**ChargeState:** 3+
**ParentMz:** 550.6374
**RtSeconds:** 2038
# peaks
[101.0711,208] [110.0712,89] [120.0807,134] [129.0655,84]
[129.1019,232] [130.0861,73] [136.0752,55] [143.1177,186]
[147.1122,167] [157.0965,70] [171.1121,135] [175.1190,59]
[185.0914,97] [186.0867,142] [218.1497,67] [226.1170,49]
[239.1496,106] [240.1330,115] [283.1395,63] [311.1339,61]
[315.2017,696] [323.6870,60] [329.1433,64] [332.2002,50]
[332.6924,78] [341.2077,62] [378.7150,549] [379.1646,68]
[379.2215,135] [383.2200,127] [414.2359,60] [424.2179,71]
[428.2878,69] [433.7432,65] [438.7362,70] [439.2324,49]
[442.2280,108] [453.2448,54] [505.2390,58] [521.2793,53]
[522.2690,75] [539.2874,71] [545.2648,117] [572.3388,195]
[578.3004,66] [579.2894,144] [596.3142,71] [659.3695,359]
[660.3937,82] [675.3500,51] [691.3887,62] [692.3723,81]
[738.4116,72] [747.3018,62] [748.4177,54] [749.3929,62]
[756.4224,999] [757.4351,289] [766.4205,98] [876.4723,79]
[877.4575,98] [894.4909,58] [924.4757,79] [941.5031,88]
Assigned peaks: 101.0711 a1; 120.0807 b2-H2O^2; 129.1019 y1-H2O; 130.0861 y1-NH3; 143.1177 internal-GL-CO; 147.1122 y1; 157.0965 internal-PS-CO; 171.1121 internal-GL; 185.0914 internal-PS; 186.0867 internal-QG; 218.1497 y2; 226.1170 internal-PQ; 239.1496 b2-H2O; 240.1330 b2-NH3; 283.1395 internal-GPQ; 315.2017 y3; 329.1433 internal-PSGS; 378.7150 y8^2; 379.2215 y8^2+i; 428.2878 y4; 433.7432 y9-H2O^2; 438.7362 b9-H2O^2; 439.2324 b9-NH3^2; 442.2280 internal-PSGSL; 453.2448 internal-PQGLG; 521.2793 b5-H2O; 522.2690 b5-NH3; 539.2874 b5; 572.3388 y6; 578.3004 b6-H2O; 579.2894 b6-NH3; 596.3142 b6; 659.3695 y7; 691.3887 b7-H2O; 692.3723 b7-NH3; 738.4116 y8-H2O; 749.3929 b8-NH3; 756.4224 y8; 757.4351 y8+i; 766.4205 b8; 876.4723 b9-H2O; 877.4575 b9-NH3; 924.4757 y10-NH3; 941.5031 y10
Possible sequences:
  QKGPQGLGQPSGSLPAK | very high, 99%
PTMs: none; Calculated mass: 1648.8897 Da; Protein match: Protein bassoon (Bsn, O88737); Protein positions: 554-570; Observed mass: 1648.890 Da; Order not shown by the fragments: Q1-Q5, G12-S13

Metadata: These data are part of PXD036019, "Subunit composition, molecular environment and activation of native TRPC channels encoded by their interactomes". The study covers Mus musculus and Rattus norvegicus. Brain plasma membrane-enriched fractions solubilised in ComplexioLyte CL-47 or CL-91; anti-TRPC antibody affinity purification on Dynabeads; SDS-PAGE, lanes split at 50 kDa, in-gel tryptic digest; nanoLC C18, positive-mode DDA on LTQ Orbitrap XL or Q Exactive HF-X. Recorded for this sample: material: brain plasma membrane-enriched fraction; genotype: TRPC1 knockout; treatment: affinity purification with anti-TRPC1 antibodies (1A+1B); extract: solubilised in ComplexioLyte CL-91. Proteins were subjected to digestion with trypsin.